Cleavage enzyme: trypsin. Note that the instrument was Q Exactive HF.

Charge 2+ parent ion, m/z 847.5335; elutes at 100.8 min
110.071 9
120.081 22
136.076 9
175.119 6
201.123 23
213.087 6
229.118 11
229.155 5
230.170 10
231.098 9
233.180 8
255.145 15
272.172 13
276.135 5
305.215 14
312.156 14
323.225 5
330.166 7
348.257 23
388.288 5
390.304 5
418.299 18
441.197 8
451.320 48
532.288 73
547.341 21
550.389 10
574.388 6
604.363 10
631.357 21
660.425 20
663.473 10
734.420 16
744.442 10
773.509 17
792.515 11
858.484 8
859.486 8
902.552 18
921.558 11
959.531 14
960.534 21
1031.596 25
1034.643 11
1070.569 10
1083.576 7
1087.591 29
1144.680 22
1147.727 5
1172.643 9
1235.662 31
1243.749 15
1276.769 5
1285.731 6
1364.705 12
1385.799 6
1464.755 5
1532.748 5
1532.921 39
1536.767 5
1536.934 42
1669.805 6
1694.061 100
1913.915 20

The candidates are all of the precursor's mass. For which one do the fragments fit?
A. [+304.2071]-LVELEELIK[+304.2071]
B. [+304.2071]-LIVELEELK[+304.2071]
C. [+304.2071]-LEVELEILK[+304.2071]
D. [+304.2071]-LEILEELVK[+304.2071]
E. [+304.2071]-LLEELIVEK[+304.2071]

The answer is D.

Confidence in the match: 99%
Peaks accounted for: 305.215 tag ion; 390.304 a1; 418.299 b1; 451.320 y1; 547.341 b2; 550.389 y2; 660.425 b3; 663.473 y3; 773.509 b4; 792.515 y4; 902.552 b5; 921.558 y5; 1031.596 b6; 1034.643 y6; 1144.680 b7; 1147.727 y7; 1243.749 b8; 1276.769 y8; 1694.061 prec